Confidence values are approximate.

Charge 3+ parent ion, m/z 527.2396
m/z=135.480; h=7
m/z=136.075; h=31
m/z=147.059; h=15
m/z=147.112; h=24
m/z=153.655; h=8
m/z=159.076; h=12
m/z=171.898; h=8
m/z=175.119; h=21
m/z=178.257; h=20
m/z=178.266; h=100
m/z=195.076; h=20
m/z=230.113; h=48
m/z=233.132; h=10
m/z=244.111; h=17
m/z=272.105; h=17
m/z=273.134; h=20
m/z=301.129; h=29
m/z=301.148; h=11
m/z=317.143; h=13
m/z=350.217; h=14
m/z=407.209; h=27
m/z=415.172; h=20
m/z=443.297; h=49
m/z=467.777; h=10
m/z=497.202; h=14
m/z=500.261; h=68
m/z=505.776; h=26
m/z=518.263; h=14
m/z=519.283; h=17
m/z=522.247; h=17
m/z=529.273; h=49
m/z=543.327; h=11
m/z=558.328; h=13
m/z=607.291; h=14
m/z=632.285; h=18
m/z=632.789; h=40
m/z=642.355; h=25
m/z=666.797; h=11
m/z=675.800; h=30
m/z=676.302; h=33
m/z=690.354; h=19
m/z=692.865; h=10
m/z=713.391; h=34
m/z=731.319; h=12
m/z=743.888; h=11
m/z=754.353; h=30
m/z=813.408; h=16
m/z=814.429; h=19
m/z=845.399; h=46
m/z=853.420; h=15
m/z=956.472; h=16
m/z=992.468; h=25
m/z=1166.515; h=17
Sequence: TQSPC[+71.0371]FGDDDPAKK, 90%
PTMs: propionamide on C5
Molecular formula: C66H102N18O25S
Monoisotopic mass: 1578.6984 Da
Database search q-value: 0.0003
Peak labels: y1 = 147.112, b2 = 230.113, b3 = 317.143, y4 = 443.297, y5 = 558.328, y11(2+) = 632.285, y12-18(2+) = 666.797, y12(2+) = 675.800, y12(2+) iso1 = 676.302, y13-17(2+) = 731.319, y8 = 845.399, y9 = 992.468, y10 = 1166.515

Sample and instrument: Conditions of this sample: organism: Papio (baboon). Peptides were generated by digestion with trypsin. Data were collected with HCD fragmentation on Orbitrap Fusion Lumos.